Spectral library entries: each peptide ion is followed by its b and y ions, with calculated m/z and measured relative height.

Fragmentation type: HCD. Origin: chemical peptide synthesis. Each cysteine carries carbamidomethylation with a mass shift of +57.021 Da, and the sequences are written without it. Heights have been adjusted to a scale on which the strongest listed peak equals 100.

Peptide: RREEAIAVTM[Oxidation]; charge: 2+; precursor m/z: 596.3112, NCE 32
166.053   73 "y1"
267.101   74 "y2"
313.210   14 "b2"
321.670   12 "b5++"
366.169   8 "y3"
378.212   30 "b6++"
413.730   100 "b7++"
442.252   13 "b3"
463.264   87 "b8++"
513.788   57 "b9++"
571.295   8 "b4"
755.416   9 "b6"
826.453   25 "b7"
925.521   19 "b8"
1026.569   6 "b9"

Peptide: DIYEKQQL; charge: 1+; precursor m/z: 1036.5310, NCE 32
132.102   3 "y1"
229.118   65 "b2"
260.160   5 "y2"
388.219   8 "y3"
392.182   81 "b3"
516.314   65 "y4"
521.224   52 "b4"
645.357   23 "y5"
649.319   17 "b5"
777.378   100 "b6"
808.420   17 "y6"
905.436   29 "b7"
921.504   4 "y7"

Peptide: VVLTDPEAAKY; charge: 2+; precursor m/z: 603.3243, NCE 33
182.081   8 "y1"
199.144   82 "b2"
310.176   21 "y2"
312.228   8 "b3"
339.676   4 "y6++"
381.213   11 "y3"
397.190   2 "y7++"
413.276   3 "b4"
452.250   15 "y4"
504.256   2 "y9++"
512.787   2 "b10++"
581.293   3 "y5"
678.346   100 "y6"
793.373   20 "y7"
894.420   41 "y8"
896.472   3 "b9"
1007.504   69 "y9"
1024.567   2 "b10"
1106.573   6 "y10"

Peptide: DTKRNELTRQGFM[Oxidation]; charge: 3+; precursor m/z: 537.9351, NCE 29
166.053   75 "y1"
217.082   8 "b2"
372.685   8 "b6++"
429.227   17 "b7++"
557.802   8 "b9++"
634.314   17 "y10++"
650.342   25 "b11++"
654.303   8 "y5"
698.362   25 "y11++"
723.876   100 "b12++"
755.350   33 "y6"

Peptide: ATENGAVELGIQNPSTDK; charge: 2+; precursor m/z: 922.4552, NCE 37
147.113   12 "y1"
173.092   12 "b2"
262.140   9 "y2"
363.187   16 "y3"
450.219   11 "y4"
473.199   7 "b5"
544.236   3 "b6"
547.272   100 "y5"
643.305   5 "b7"
661.315   33 "y6"
772.347   15 "b8"
789.374   11 "y7"
902.458   6 "y8"
942.453   5 "b10"
959.479   33 "y9"
1072.563   18 "y10"
1183.595   5 "b12"
1201.606   16 "y11"
1300.674   12 "y12"
1428.733   4 "y14"

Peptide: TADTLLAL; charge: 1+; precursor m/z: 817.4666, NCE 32
173.092   35 "b2"
288.119   91 "b3"
389.167   85 "b4"
502.251   100 "b5"
615.335   45 "b6"
686.372   19 "b7"